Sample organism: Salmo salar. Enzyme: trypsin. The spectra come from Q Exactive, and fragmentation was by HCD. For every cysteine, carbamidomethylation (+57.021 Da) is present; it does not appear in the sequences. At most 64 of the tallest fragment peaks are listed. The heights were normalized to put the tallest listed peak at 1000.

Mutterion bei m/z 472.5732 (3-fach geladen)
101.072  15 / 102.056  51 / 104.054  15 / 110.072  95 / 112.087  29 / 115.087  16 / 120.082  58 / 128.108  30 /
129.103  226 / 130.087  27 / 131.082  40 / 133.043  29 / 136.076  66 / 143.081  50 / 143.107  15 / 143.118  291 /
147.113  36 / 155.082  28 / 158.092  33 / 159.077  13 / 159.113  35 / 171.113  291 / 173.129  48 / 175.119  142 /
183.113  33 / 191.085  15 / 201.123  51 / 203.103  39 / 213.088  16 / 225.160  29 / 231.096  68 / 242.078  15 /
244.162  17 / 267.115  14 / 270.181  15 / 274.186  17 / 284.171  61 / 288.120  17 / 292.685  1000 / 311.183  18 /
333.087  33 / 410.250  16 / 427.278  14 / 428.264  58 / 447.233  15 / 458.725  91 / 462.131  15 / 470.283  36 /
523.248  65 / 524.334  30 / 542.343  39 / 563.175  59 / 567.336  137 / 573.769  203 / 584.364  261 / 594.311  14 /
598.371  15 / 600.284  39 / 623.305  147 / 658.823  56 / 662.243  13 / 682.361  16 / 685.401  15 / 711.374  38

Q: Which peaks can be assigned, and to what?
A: immonium E (102.056); immonium R-NH3 (112.087); immonium C(cam) (133.043); a2 (143.118); internal-PG (155.082); y1-NH3 (158.092); b2 (171.113); internal-VT-CO (173.129); y1 (175.119); internal-VT-H2O (183.113); internal-VT (201.123); internal-TE-CO (203.103); internal-DP (213.088); internal-TE (231.096); y4++ (244.162); b3 (270.181); y2 (274.186); y5-NH3++ (284.171); internal-TEG (288.120); y5++ (292.685); internal-PGR (311.183); internal-GCD (333.087); internal-PGRV (410.250); y8++ (458.725); internal-EGCD (462.131); y4-NH3 (470.283); y9++ (523.248); y5-NH3 (567.336); y10++ (573.769); y5 (584.364); y11++ (623.305); y12++ (658.823); y6-NH3 (682.361)

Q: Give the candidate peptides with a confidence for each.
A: VAVTEGCDPGRVR (prob. 99%)

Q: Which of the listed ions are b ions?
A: b2 and b3.